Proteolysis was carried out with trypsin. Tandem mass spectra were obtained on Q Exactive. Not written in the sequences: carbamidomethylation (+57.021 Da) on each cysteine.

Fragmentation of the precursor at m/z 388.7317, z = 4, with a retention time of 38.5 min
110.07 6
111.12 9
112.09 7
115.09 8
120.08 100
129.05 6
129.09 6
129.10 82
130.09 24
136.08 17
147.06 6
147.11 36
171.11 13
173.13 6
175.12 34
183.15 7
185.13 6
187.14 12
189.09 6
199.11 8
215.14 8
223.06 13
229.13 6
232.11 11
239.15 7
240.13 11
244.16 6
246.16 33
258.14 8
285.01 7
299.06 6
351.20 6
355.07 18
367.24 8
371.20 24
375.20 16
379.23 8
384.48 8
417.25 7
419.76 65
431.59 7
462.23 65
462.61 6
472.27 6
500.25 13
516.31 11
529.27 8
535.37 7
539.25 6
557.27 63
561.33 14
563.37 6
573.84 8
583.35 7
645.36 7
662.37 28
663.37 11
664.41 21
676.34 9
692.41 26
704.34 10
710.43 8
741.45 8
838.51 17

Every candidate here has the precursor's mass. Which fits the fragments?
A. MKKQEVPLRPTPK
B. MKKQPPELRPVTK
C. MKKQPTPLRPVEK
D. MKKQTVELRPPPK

The answer is C. How many b and y ions match? 4 for A, 3 for B, 7 for C and 5 for D.

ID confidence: 99%
Labelled peaks: 129.10: y1-H2O+ | 419.76: y7++ | 147.11: y1+ | 692.41: int(PLRPVE) | 130.09: b3+++ | 371.20: b3-NH3+ | 838.51: y7+ | 258.14: y2-H2O+ | 384.48: prec-NH3++++ | 573.84: y10-H2O++ | 367.24: int(PLR) | 741.45: y6+ | 431.59: y11+++ | 112.09: imm(R-NH3) | 472.27: y4+ | 563.37: int(PLRPV)